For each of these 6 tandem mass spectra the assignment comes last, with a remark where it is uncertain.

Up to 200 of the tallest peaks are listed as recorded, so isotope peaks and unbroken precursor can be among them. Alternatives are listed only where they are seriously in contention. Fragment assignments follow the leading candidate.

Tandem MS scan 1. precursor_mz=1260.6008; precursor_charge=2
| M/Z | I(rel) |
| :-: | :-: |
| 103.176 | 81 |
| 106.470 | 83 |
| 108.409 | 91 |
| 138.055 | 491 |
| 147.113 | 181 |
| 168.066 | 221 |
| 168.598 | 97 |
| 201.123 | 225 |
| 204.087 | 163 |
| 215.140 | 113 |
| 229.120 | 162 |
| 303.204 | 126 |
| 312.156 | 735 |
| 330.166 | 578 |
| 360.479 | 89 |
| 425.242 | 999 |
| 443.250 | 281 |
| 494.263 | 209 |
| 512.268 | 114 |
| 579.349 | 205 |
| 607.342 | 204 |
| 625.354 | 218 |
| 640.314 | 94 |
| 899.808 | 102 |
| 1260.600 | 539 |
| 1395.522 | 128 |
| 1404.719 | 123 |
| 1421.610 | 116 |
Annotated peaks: [(147.113, "y1"), (201.123, "a2"), (215.140, "int. LT"), (229.120, "b2"), (303.204, "y3"), (312.156, "b3-18"), (330.166, "b3"), (425.242, "b4-18"), (443.250, "b4"), (579.349, "y5"), (625.354, "b6-18")]
Proposed peptide: DLTIISIADSDTEYC(+57.02)NEYLGVK picked at isotope +1 (prob. 90%)

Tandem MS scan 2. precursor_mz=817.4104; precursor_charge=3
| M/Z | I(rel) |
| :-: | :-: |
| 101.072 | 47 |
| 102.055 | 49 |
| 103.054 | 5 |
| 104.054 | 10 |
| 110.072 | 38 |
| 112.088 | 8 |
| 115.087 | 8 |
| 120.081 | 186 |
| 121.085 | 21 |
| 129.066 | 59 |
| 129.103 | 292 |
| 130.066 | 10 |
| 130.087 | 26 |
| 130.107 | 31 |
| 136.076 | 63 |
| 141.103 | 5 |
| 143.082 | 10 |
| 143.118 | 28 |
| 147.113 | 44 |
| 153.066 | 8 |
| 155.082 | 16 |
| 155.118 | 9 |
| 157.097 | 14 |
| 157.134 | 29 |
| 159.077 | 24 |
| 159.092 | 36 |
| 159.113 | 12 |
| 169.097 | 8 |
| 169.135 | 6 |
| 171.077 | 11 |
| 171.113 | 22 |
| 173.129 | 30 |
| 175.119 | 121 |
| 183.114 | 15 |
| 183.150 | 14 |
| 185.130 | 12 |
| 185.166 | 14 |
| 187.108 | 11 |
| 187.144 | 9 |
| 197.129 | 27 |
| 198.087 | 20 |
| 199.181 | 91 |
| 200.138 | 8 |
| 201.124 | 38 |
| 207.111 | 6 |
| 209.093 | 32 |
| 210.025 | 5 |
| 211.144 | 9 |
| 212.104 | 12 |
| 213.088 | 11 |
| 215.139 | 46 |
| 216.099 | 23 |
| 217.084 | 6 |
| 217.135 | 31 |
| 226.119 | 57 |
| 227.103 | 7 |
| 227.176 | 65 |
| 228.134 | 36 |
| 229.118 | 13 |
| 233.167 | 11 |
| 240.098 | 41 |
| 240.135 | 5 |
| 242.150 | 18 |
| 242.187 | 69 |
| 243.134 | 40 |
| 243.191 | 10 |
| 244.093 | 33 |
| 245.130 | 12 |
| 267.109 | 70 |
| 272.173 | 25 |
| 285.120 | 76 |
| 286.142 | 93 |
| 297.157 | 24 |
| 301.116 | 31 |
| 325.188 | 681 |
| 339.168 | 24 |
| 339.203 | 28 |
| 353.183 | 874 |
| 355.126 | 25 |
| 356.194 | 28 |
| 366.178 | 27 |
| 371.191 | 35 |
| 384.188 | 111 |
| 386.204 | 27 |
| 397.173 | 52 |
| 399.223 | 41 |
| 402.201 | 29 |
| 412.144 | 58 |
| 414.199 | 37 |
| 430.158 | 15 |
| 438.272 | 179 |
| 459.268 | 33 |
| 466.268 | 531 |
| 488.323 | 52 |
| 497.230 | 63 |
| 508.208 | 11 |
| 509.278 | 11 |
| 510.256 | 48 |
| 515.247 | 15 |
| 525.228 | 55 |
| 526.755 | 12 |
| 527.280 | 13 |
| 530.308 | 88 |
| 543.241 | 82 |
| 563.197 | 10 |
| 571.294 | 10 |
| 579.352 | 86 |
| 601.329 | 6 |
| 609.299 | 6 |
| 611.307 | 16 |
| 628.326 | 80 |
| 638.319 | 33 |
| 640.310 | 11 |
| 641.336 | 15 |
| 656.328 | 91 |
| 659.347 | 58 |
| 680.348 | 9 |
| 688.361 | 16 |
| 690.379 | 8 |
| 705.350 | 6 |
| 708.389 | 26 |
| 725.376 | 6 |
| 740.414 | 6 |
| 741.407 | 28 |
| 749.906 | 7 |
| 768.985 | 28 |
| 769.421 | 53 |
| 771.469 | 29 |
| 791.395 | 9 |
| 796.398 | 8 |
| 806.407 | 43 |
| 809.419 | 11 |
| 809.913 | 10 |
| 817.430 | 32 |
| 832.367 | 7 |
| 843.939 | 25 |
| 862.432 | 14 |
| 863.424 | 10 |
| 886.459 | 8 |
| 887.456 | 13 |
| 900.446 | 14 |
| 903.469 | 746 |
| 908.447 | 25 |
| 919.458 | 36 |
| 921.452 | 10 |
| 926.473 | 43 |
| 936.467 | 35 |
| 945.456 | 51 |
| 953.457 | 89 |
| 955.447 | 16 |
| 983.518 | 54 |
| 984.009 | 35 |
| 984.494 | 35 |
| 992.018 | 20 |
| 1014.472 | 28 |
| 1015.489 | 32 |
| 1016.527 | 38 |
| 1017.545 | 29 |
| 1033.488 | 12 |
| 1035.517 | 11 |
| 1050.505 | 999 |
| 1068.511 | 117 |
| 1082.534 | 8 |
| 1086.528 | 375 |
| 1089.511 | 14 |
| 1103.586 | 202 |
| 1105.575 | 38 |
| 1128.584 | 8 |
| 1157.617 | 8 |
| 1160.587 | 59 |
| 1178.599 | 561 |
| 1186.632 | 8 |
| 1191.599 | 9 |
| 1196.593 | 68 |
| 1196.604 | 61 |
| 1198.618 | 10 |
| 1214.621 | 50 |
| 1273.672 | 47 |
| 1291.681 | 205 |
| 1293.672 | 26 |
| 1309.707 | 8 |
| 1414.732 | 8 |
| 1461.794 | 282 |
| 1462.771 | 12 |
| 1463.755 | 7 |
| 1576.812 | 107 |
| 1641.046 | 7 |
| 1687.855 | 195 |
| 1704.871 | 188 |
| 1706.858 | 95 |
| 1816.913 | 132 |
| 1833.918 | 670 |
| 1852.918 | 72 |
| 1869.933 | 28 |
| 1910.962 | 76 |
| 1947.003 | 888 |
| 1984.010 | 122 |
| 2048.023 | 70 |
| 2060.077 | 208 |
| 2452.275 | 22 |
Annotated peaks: [(101.072, "a2"), (102.055, "Imm-E"), (104.054, "Imm-M"), (112.088, "Imm-R-17"), (120.081, "Imm-F"), (121.085, "Imm-F M+1"), (129.066, "b2"), (175.119, "y1"), (198.087, "b3-18"), (216.099, "b3"), (285.120, "b4-18"), (384.188, "b5-18"), (402.201, "b5"), (459.268, "y4"), (530.308, "y5"), (609.299, "b8-18"), (641.336, "y6-18"), (659.347, "y6"), (806.407, "y7"), (903.469, "y8"), (1103.586, "y10"), (1196.604, "y24^2")]
Proposed peptide: GASSVPGALTMGM(+15.99)GISLPFEAGLNR picked at isotope +1 (prob. 55%) or GASSVPGALTM(+15.99)GMGISLPFEAGLNR picked at isotope +1 (prob. 35%) or GASSVP(+15.99)GALTMGMGISLPFEAGLNR picked at isotope +1 (prob. 10%)
Localization is not certain.

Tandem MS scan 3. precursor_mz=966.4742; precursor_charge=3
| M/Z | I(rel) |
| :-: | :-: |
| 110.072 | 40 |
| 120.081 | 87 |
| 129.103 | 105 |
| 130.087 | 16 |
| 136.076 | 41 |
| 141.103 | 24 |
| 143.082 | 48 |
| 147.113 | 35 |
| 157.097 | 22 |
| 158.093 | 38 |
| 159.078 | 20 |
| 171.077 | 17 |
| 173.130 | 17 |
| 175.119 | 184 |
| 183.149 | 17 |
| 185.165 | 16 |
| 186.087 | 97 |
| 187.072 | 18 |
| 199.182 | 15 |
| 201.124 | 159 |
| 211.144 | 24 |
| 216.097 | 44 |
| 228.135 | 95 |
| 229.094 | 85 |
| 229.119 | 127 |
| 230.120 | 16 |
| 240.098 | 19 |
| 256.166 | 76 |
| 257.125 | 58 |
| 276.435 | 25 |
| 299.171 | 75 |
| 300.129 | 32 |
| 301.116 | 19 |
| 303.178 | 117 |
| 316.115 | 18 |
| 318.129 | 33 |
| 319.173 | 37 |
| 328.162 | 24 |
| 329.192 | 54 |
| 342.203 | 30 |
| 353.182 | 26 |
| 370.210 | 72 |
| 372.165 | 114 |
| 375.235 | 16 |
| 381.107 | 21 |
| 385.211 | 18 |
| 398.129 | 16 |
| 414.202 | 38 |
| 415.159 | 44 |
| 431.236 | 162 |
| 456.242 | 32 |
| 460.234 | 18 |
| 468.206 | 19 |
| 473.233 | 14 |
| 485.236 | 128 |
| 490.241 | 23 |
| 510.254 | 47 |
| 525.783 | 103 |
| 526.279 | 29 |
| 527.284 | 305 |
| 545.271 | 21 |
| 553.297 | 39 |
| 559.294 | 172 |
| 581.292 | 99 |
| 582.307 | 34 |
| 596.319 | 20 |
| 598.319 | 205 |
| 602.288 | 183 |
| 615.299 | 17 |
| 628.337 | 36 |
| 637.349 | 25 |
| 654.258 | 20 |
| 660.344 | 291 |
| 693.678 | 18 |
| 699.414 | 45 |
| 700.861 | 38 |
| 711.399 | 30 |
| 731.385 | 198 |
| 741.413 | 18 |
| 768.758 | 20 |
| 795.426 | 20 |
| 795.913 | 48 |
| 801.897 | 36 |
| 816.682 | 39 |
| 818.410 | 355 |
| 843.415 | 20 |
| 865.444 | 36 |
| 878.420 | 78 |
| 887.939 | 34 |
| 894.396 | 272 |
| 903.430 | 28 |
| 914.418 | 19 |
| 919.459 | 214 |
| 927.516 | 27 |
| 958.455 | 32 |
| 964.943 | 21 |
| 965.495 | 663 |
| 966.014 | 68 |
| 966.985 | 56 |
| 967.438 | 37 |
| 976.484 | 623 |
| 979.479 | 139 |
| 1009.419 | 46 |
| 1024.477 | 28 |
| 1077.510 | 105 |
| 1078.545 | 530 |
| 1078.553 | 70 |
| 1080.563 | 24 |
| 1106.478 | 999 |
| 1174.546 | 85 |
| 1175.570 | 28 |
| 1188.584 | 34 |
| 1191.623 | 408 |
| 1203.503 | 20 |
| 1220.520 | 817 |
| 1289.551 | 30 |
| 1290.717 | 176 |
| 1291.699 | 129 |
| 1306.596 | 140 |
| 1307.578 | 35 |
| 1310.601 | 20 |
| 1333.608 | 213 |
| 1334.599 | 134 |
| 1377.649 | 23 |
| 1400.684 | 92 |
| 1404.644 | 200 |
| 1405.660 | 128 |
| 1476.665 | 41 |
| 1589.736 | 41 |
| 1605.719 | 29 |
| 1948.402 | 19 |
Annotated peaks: [(110.072, "Imm-H"), (143.082, "b2"), (158.093, "y1-17"), (175.119, "y1"), (256.166, "b3"), (301.116, "int. N(+0.98)NA"), (303.178, "y2"), (385.211, "b4"), (415.159, "int. NADN"), (431.236, "y3"), (460.234, "y8^2"), (490.241, "b9^2"), (559.294, "y4"), (596.319, "b11^2"), (615.299, "b6"), (637.349, "b12-17^2"), (660.344, "y5"), (731.385, "y6"), (795.913, "b15^2"), (818.410, "y7"), (865.444, "b8"), (919.459, "y8"), (976.484, "y9"), (979.479, "b9"), (1078.553, "b10"), (1174.546, "y11-17"), (1191.623, "b11"), (1289.551, "y12-17"), (1290.717, "b12"), (1306.596, "y12"), (1377.649, "y13")]
Proposed peptide: AALEETLHNVLVN(+0.98)NADNTGTSATQQQR picked at isotope +1 (prob. 35%) or AALEETLHNVLVNNADNTGTSATQQQR picked at isotope +2 (prob. 30%) or AALEETLHNVLVNN(+0.98)ADNTGTSATQQQR picked at isotope +1 (prob. 25%)
A deamidated peptide is hard to tell from a heavier isotope of the unmodified one.

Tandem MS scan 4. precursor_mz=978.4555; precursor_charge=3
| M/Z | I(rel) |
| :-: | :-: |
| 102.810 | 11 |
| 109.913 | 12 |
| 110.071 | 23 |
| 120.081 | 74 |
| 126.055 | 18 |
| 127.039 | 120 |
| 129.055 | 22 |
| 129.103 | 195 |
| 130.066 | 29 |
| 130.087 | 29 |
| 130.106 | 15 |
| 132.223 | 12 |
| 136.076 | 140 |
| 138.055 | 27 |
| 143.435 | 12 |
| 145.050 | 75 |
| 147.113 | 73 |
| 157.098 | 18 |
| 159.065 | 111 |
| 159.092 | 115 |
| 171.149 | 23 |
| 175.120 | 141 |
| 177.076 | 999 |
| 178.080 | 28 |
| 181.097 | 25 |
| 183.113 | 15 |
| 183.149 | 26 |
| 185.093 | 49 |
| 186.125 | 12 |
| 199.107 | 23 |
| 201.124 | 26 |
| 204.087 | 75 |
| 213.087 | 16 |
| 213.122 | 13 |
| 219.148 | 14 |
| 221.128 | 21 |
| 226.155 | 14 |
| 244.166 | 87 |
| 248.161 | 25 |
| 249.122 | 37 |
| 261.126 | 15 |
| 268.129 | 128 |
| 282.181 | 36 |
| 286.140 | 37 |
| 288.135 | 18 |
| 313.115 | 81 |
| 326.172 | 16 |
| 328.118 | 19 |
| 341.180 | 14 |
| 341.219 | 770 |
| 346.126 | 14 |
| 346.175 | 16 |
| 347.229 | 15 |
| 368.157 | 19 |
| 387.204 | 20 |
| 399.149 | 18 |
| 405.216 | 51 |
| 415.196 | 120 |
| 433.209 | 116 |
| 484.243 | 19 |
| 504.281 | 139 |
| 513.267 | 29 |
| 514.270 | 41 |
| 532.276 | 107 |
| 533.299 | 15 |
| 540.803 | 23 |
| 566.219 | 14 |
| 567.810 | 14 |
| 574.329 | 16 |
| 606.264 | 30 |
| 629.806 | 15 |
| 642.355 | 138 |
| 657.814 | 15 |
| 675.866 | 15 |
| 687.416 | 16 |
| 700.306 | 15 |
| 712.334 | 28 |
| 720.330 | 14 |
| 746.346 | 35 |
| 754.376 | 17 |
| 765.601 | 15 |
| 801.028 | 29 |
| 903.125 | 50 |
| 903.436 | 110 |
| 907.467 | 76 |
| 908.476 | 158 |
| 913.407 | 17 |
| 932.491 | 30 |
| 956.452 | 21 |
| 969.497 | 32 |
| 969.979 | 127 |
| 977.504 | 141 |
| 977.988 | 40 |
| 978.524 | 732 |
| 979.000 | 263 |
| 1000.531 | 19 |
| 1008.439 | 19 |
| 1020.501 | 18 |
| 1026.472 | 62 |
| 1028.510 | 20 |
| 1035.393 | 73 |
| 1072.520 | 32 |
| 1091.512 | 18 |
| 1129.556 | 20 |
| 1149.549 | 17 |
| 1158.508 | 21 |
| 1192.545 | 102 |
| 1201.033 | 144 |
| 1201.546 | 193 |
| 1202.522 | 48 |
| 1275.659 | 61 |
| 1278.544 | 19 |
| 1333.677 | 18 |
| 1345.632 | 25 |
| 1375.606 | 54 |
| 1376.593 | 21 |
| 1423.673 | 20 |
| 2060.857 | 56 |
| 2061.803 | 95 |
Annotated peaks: [(120.081, "Imm-F"), (129.103, "y1-18"), (130.087, "y1-17"), (130.106, "y1-18 M+1"), (136.076, "Imm-Y"), (147.113, "y1"), (157.098, "a2"), (185.093, "b2"), (226.155, "y2-18"), (244.166, "y2"), (268.129, "b3-18"), (286.140, "b3"), (341.219, "y3"), (346.175, "int. PTF"), (405.216, "a4"), (415.196, "b4-18"), (433.209, "b4"), (504.281, "a5"), (513.267, "y5"), (514.270, "b5-18"), (532.276, "b5"), (1201.033, "y22^2"), (1375.606, "y13")]
Proposed peptide: SPTFVPYGYC(+57.02)VSAKPNFSSTNDGDPPK picked at isotope +1 (prob. 90%)

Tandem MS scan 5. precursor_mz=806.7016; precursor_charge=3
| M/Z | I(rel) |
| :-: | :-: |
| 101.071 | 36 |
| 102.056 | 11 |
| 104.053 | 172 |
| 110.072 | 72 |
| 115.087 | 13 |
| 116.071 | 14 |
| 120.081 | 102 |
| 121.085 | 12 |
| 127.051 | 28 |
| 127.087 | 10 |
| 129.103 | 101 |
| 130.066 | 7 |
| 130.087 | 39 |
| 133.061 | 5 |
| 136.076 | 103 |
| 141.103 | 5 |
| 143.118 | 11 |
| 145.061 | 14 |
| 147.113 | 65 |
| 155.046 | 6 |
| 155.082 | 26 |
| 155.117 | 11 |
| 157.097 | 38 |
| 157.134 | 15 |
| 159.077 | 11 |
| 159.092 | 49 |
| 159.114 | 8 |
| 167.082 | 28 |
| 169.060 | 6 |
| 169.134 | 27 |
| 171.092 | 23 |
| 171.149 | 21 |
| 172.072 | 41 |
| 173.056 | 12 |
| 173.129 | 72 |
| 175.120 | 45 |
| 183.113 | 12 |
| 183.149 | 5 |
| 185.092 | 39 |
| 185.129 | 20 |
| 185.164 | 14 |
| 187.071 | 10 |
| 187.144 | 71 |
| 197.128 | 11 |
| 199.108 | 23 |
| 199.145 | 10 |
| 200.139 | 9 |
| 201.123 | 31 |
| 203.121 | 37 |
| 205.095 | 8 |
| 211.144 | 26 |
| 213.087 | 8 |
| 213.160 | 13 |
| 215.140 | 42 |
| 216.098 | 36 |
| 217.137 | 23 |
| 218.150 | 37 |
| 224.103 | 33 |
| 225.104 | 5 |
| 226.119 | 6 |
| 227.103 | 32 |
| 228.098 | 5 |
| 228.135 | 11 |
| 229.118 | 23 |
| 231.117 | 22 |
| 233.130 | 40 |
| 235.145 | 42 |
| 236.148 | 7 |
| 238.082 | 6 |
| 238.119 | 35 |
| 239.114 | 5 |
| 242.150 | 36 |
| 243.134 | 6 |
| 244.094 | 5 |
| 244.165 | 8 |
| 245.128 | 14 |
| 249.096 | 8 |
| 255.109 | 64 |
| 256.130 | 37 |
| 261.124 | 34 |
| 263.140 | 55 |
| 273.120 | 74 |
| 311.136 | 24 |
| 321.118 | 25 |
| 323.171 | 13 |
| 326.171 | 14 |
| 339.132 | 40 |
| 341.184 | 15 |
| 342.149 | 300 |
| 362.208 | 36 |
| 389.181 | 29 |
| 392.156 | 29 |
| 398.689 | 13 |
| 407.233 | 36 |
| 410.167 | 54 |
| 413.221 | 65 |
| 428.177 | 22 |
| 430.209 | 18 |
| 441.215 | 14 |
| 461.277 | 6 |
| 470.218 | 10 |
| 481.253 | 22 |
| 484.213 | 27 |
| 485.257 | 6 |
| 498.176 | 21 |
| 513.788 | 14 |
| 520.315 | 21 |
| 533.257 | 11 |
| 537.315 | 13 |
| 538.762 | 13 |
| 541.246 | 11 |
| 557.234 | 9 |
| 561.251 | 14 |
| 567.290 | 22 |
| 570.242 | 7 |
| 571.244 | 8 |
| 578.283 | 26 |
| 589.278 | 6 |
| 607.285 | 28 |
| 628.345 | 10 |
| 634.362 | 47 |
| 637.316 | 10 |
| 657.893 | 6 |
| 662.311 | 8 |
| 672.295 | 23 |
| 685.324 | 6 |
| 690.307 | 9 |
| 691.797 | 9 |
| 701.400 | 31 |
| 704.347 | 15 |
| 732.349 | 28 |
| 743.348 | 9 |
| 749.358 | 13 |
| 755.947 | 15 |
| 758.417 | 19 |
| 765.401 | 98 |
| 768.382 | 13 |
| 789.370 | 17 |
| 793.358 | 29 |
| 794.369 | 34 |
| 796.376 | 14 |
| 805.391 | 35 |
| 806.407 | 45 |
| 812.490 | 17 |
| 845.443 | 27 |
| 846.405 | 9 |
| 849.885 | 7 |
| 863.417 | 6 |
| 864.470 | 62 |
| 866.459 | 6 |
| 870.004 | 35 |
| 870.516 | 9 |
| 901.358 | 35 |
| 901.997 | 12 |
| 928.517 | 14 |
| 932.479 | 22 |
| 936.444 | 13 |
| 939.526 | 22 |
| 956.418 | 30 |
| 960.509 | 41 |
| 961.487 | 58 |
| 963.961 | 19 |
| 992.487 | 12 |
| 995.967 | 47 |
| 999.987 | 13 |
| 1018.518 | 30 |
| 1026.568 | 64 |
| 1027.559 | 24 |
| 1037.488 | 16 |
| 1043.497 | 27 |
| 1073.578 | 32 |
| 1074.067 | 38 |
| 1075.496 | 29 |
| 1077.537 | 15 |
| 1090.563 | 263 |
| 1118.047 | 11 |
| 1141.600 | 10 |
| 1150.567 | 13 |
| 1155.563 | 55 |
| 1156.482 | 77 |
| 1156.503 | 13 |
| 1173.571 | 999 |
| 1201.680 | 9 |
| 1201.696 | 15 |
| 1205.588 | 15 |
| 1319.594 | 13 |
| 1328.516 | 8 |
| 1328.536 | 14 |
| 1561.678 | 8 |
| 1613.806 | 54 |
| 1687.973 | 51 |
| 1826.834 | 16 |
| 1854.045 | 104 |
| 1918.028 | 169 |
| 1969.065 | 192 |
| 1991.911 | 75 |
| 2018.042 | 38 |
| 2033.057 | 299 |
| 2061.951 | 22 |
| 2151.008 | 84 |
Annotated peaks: [(101.071, "Imm-Q"), (102.056, "Imm-E"), (104.053, "Imm-M"), (110.072, "Imm-H"), (120.081, "Imm-F"), (121.085, "Imm-F M+1"), (129.103, "y1-18"), (130.087, "y1-17"), (145.061, "a2"), (147.113, "y1"), (155.046, "b2-18"), (173.056, "b2"), (339.132, "b4-18"), (407.233, "y3"), (410.167, "b5-18"), (428.177, "b5"), (520.315, "y4"), (557.234, "b6-18"), (634.362, "y5"), (701.400, "y6-64"), (749.358, "y19^3"), (765.401, "y6"), (794.369, "y13^2"), (849.885, "y14-17^2"), (864.470, "y7"), (963.961, "y16-64^2"), (995.967, "y16^2"), (1026.568, "y9-64"), (1090.563, "y9"), (1141.600, "y10-64"), (1205.588, "y10"), (1328.536, "b12"), (1826.834, "y15-17"), (2061.951, "y17")]
Proposed peptide: N(+0.98)GPSAFQQHMNDPEVMNLM(+15.99)LK (prob. 45%)

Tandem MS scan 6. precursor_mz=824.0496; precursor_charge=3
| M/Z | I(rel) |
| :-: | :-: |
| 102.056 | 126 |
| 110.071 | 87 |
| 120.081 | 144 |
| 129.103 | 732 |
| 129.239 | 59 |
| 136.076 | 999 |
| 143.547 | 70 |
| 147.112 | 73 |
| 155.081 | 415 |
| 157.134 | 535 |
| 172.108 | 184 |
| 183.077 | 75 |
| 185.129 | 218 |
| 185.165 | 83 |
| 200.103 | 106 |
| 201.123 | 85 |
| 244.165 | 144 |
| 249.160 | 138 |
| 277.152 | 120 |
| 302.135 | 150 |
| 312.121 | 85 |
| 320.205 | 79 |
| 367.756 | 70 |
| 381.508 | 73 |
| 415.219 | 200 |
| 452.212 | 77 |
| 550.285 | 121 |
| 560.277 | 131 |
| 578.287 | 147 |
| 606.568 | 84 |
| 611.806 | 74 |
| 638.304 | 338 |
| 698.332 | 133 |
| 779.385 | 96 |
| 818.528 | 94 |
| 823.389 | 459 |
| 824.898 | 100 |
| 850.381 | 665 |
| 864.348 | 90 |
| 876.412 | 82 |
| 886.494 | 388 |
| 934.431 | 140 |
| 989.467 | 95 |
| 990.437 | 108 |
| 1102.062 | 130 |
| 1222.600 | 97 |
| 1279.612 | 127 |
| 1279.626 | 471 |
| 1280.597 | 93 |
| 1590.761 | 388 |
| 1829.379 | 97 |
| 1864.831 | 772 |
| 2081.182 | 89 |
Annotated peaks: [(102.056, "Imm-E"), (110.071, "Imm-H"), (120.081, "Imm-F"), (136.076, "Imm-Y"), (155.081, "int. GP"), (172.108, "a2"), (183.077, "b2-17"), (200.103, "b2"), (249.160, "int. YI-28"), (277.152, "int. YI"), (312.121, "b3-17"), (611.806, "y9^2"), (638.304, "y4"), (850.381, "y6"), (989.467, "y16^2"), (1222.600, "y9"), (1279.626, "y10"), (1590.761, "y13"), (1864.831, "y15")]
Proposed peptide: QAEYINC(+57.02)PVDGPFKPDHYRY picked at isotope +1 (prob. 90%)

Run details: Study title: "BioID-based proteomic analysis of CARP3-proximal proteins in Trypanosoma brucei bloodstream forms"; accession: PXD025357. The sample was prepared from Trypanosoma brucei. Proteolysis: trypsin. Note that the instrument was Q Exactive. The software merged each recognised isotope cluster into one peak at charge 1.